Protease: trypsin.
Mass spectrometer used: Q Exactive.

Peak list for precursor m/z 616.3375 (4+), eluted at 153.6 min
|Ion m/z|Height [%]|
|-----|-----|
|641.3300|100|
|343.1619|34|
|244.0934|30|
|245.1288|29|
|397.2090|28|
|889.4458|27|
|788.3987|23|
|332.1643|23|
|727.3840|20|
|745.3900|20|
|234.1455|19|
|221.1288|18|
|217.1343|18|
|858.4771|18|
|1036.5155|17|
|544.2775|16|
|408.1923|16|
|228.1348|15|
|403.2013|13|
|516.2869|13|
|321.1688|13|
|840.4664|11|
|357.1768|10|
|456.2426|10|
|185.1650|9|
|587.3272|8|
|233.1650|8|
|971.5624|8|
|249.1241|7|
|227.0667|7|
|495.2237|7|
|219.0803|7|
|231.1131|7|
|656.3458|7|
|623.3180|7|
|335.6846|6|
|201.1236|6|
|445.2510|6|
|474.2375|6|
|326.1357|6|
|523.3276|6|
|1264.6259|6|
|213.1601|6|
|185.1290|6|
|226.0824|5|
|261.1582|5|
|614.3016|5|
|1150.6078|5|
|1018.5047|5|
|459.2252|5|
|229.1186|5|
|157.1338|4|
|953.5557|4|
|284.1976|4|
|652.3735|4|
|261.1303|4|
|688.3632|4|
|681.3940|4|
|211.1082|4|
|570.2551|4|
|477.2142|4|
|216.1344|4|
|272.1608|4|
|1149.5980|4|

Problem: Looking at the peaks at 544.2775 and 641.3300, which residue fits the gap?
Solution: Gap: 97.0525 | Match: proline (P) | Residue mass: 97.0528

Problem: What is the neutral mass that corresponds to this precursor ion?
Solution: 2461.321 Da. Working: subtract the proton mass 1.00728 from the m/z, then multiply by 4.

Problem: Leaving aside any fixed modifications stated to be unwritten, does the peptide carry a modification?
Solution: Yes. Mods: oxidation on M3.

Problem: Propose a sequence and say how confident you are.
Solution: {"IAM[Oxidation]LAATGLIVQDLFTFPFYSK": 0.99}

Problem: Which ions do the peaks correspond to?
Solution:
157.1338,a2
185.1290,b2
185.1650,int IV-28
201.1236,int DL-28
213.1601,int IV
216.1344,y2-18
217.1343,int FP-28
219.0803,int AM[Oxidation]
221.1288,int FT-28
228.1348,int VQ
229.1186,int DL
231.1131,int FT-18
233.1650,int LF-28
234.1455,y2
244.0934,int QD
245.1288,int FP
249.1241,int FT
261.1582,int LF
272.1608,int TGL
284.1976,int GLI
321.1688,y5^2+
332.1643,b3
343.1619,int VQD
357.1768,int QDL
397.2090,y3
403.2013,int AM[Oxidation]LA
408.1923,int PFY
445.2510,b4
456.2426,int IVQD
495.2237,int PFYS
516.2869,b5
523.3276,b6-64
544.2775,y4
587.3272,b6
623.3180,y5-18
641.3300,y5
681.3940,b8-64
727.3840,b8-18
745.3900,b8
788.3987,y6
840.4664,b9-18
858.4771,b9
889.4458,y7
953.5557,b10-18
971.5624,b10
1018.5047,y8-18
1036.5155,y8
1149.5980,y9
1150.6078,y9 iso1
1264.6259,y10

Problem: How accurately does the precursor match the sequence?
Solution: +9.8 ppm, based on a calculated m/z of 616.3315.

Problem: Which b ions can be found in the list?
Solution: b2, b3, b4, b5, b6, b8, b9 and b10.

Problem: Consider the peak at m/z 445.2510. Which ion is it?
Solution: m/z 445.2510 is assigned as b4, that is, the first 4 residues (IAML), charge 1+.